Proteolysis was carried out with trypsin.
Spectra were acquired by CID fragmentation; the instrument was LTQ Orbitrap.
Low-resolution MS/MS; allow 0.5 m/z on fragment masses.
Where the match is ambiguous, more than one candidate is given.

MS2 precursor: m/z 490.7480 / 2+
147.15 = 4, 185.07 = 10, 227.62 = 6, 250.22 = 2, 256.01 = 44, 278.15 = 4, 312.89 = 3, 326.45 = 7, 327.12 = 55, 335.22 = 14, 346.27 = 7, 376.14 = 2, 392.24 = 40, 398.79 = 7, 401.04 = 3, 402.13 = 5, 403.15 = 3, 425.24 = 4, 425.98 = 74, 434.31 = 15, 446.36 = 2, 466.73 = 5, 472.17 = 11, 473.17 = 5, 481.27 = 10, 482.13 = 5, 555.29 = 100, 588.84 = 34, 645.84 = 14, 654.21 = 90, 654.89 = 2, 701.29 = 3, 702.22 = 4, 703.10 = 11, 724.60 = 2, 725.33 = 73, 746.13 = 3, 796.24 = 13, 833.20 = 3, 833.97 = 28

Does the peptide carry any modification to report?
Yes, namely acetylation on the N-terminus.

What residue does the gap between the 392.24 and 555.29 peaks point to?
Difference 163.05, in line with tyrosine (Y) (residue mass 163.06).

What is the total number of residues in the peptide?
It has 10 residues.

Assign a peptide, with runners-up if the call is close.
{"(+42.01)-AAAAVYGGMK": "high"}

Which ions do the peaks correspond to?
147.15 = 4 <y1>, 185.07 = 10 <b2>, 227.62 = 6 <?>, 250.22 = 2 <?>, 256.01 = 44 <b3>, 278.15 = 4 <?>, 312.89 = 3 <?>, 326.45 = 7 <?>, 327.12 = 55 <b4>, 335.22 = 14 <y3>, 346.27 = 7 <?>, 376.14 = 2 <?>, 392.24 = 40 <y4>, 398.79 = 7 <y8^2>, 401.04 = 3 <?>, 402.13 = 5 <?>, 403.15 = 3 <?>, 425.24 = 4 <?>, 425.98 = 74 <b5>, 434.31 = 15 <y9^2>, 446.36 = 2 <?>, 466.73 = 5 <?>, 472.17 = 11 <?>, 473.17 = 5 <?>, 481.27 = 10 <?>, 482.13 = 5 <?>, 555.29 = 100 <y5>, 588.84 = 34 <?>, 645.84 = 14 <?>, 654.21 = 90 <y6>, 654.89 = 2 <?>, 701.29 = 3 <?>, 702.22 = 4 <?>, 703.10 = 11 <b8>, 724.60 = 2 <?>, 725.33 = 73 <y7>, 746.13 = 3 <?>, 796.24 = 13 <y8>, 833.20 = 3 <?>, 833.97 = 28 <?>

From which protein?
Os03g0249400 protein (Os03g0249400, A0A8J8YEJ9), residues 2 to 11.

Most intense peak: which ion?
The peak at m/z 555.29 comes from y5, that is, the last 5 residues (YGGMK), charge 1+.

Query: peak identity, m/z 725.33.
The ion y7 gives the peak at m/z 725.33; it corresponds to the last 7 residues (AVYGGMK), charge 1+.

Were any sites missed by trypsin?
No, none.